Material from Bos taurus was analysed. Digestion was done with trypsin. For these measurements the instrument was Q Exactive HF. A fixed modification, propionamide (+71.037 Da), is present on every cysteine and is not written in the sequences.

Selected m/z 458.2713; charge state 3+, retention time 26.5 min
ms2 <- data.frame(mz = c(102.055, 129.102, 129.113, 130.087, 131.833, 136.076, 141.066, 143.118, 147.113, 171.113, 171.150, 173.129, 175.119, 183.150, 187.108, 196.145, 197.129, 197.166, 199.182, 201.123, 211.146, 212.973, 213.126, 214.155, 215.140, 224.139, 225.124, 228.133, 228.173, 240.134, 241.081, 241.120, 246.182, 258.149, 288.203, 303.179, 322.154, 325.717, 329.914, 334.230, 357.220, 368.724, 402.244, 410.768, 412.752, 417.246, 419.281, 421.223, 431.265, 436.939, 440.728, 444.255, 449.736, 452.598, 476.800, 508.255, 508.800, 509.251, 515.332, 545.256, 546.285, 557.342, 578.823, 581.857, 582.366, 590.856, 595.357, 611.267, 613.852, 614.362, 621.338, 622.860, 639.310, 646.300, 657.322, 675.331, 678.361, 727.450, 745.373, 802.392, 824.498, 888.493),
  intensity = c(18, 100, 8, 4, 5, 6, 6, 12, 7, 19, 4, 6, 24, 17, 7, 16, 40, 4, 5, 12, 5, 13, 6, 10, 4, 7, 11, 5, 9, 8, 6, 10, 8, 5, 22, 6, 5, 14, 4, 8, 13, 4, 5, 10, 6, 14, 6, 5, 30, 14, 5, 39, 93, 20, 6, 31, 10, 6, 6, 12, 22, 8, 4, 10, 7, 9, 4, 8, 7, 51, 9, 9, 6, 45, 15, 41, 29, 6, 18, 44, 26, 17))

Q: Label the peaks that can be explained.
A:
- y1+ +R, 175.119
- y2+ +M(ox), 322.154
- y3+ +V, 421.223
- y4+ +S, 508.255
- y5+ +L, 621.338
- y6+ +G, 678.361
- y8+ +PL, 888.493
- y9++ +K, 508.800
- y11++ +EV, 622.860
- b2+ +KE, 258.149
- b3+ +V, 357.220
- b5+ +KP, 582.366
- b9++, 476.800
- y4-CH4SO+, 444.255
- y5-CH4SO+, 557.342
- y6-CH4SO+, 614.362
- y7-CH4SO+, 727.450
- y8-CH4SO+, 824.498
- y11-CH4SO++, 590.856
- y11-H2O++, 613.852
- b2-H2O+, 240.134
- b2-NH3+, 241.120
- precursor-CH4SO+++, 436.939
- precursor-NH3+++, 452.598
- imm. E, 102.055
- imm. R, 129.113

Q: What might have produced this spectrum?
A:
1) KEVKPLGLSVM(ox)R [very strong]

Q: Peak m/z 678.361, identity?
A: That peak, m/z 678.361, is y6+: the last 6 residues (GLSVMR), charge 1+.